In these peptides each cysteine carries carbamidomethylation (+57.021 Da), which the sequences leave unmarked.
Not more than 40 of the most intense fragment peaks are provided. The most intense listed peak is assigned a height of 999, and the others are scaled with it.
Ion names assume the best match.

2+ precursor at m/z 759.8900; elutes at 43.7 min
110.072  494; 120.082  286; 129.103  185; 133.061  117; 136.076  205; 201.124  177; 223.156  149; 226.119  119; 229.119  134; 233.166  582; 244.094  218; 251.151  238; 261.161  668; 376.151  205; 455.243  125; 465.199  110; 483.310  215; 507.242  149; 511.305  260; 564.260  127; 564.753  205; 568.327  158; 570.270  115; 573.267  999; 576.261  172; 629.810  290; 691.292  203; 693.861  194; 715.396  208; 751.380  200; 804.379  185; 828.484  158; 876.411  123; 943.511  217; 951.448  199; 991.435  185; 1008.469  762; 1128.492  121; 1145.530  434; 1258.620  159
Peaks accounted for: 110.07: imm H, 120.08: imm F, 133.06: y1, 201.12: int(ID-CO), 223.16: int(IH-CO), 229.12: int(ID), 233.17: a2, 244.09: y2-H2O, 251.15: int(IH), 261.16: b2, 455.24: int(IHGF), 483.31: a4, 511.31: b4, 564.26: y10-H2O(2+), 564.75: y10-NH3(2+), 568.33: b5, 573.27: y10(2+), 576.26: y5, 629.81: y11(2+), 691.29: y6, 693.86: b12(2+), 715.40: b6, 751.38: p-NH3(2+), 804.38: y7, 828.48: b7, 943.51: b8, 951.45: y8, 991.44: y9-NH3, 1008.47: y9, 1128.49: y10-NH3, 1145.53: y10, 1258.62: y11
Match: FIIHGFIDKGEEN [secure, 99%]
Chemical formula: C70H103N17O21 | Mass error: +9.2 ppm | Intensity explained: 88% | Cleavages seen: 8 of 12 | Measured neutral mass: 1517.765 Da | Order not fixed by the main ion series: F1-I2, K9-E12

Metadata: Organism: Homo sapiens. Method used for fragmentation: HCD.